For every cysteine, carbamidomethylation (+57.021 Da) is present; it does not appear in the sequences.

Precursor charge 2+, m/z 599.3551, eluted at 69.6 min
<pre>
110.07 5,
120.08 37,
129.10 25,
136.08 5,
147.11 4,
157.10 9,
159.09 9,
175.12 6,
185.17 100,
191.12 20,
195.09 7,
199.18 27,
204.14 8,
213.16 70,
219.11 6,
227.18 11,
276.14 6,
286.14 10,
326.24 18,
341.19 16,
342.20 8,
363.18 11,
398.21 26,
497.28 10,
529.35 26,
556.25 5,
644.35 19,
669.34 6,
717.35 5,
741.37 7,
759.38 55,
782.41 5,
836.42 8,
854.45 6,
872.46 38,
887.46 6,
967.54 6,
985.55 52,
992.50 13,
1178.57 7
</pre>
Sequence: VILIDFVGHGK
Reliability: 0.99
Modifications: none | Formula: C57H92N14O14 | Calculated mass: 1196.6917 Da | Share of listed intensity explained: 79% | Bonds covered: 9 of 10 | From protein: Alpha/beta hydrolase (CD630_21810, Q185W9) | Residues: 48-58 | Species: Clostridioides difficile
Fragment matches: {"110.07": "imm(H)", "120.08": "imm(F)", "129.10": "y1-18", "147.11": "y1", "157.10": "VG internal", "185.17": "a2", "195.09": "GH internal", "199.18": "IL-28 internal", "204.14": "y2", "213.16": "b2", "227.18": "IL internal", "326.24": "b3", "341.19": "y3", "342.20": "LID internal", "398.21": "y4", "497.28": "y5", "644.35": "y6", "741.37": "y7-18", "759.38": "y7", "854.45": "y8-18", "872.46": "y8", "967.54": "y9-18", "985.55": "y9"}

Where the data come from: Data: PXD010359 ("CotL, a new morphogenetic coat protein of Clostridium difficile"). organism=Clostridioides difficile 630. The sample: strain: 630; material: spores; extract: total spore proteins, urea 8 M. Protein digestion was performed with trypsin. The fragmentation method was HCD, and the measurements were made on Q Exactive HF.